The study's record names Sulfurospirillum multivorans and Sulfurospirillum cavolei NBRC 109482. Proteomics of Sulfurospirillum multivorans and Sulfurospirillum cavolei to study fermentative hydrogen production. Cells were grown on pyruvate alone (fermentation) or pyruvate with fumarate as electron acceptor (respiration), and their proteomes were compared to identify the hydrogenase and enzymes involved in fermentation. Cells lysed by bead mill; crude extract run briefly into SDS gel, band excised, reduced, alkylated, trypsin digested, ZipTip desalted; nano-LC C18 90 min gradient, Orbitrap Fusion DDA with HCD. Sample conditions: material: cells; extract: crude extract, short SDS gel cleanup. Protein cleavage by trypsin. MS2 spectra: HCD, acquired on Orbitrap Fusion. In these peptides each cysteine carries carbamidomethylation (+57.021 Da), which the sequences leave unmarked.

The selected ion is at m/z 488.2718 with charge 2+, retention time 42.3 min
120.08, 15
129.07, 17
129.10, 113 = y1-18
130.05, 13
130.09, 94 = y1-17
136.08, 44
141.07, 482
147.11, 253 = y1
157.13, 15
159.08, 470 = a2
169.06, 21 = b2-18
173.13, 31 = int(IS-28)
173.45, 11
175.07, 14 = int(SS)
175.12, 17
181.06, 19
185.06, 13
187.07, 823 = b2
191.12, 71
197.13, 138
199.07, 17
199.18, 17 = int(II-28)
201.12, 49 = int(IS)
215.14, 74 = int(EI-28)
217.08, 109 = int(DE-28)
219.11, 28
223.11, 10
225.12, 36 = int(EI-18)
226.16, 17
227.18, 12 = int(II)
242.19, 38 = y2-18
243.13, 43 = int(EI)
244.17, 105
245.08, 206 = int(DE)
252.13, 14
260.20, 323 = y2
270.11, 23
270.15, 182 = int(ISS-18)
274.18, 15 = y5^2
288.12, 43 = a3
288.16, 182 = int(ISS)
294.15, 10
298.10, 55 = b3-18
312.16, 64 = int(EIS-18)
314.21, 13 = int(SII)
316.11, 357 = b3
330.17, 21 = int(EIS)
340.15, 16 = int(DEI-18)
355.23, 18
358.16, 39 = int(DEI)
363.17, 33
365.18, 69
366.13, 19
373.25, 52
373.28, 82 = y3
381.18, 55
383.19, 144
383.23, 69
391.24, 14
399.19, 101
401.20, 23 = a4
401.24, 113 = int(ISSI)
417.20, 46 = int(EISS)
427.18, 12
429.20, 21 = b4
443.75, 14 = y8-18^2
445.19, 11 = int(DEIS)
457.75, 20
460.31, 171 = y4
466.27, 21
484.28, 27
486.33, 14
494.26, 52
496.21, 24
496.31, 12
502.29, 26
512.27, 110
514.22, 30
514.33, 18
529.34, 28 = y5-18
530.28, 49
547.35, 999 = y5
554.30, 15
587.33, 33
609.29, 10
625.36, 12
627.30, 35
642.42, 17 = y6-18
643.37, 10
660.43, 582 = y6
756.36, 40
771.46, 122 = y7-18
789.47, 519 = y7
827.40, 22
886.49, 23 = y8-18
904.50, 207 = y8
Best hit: ADEISSIIK (99%)
Modifications: none | Chemical formula: C42H74N10O16 | Calculated mass: 974.5284 Da | Explained intensity: 75% | Cleavages seen: 8 of 8 | Observed mass: 974.529 Da
Likely co-fragmented peptide: FASDYFPK, charge 2, m/z 487.73; its peaks: 219.11 [b2], 244.17 [y2], 391.24 [y3], 554.30 [y4], 756.36 [y6], 827.40 [y7]